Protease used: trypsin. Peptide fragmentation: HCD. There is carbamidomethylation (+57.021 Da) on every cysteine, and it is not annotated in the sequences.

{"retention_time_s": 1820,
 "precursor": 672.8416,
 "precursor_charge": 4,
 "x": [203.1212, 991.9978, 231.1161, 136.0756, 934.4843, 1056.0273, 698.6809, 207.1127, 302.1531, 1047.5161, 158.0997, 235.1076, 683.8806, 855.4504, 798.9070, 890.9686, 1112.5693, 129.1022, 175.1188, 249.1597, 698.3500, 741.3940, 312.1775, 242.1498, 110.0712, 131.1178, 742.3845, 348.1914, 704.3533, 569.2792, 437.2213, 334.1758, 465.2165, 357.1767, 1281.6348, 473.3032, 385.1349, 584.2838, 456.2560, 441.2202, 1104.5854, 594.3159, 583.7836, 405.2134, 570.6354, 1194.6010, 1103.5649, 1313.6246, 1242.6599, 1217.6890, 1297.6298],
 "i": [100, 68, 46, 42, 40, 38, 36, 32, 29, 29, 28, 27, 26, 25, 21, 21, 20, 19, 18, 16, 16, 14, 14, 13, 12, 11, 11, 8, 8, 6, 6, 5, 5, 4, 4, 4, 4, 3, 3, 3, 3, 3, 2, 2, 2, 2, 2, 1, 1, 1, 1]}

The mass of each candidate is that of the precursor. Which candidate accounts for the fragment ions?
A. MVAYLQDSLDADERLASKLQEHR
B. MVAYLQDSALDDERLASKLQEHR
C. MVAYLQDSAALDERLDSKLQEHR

B, i.e. MVAYLQDSALDDERLASKLQEHR.

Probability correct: 99%
Peak annotations: {"y1+ +R": 175.1188, "y2+ +H": 312.1775, "y3+ +E": 441.2202, "y4+ +Q": 569.2792, "y11++": 683.8806, "y11+++": 456.2560, "y12++ +D": 741.3940, "y13++ +D": 798.9070, "y14++ +L": 855.4504, "y14+++": 570.6354, "y15++ +A": 890.9686, "y15+++": 594.3159, "y16++ +S": 934.4843, "y17++ +D": 991.9978, "y18++ +Q": 1056.0273, "y18+++": 704.3533, "y19++ +L": 1112.5693, "b2+ +MV": 231.1161, "b3+ +A": 302.1531, "b4+ +Y": 465.2165, "y18-NH3++": 1047.5161, "y19-H2O++": 1103.5649, "a2+": 203.1212, "a4+": 437.2213, "internal-AY-CO": 207.1127, "internal-AY": 235.1076, "internal-LQ": 242.1498, "internal-VAY": 334.1758, "internal-AYL": 348.1914, "internal-LQD": 357.1767, "internal-YLQ": 405.2134, "Imm-H": 110.0712, "Imm-Y": 136.0756}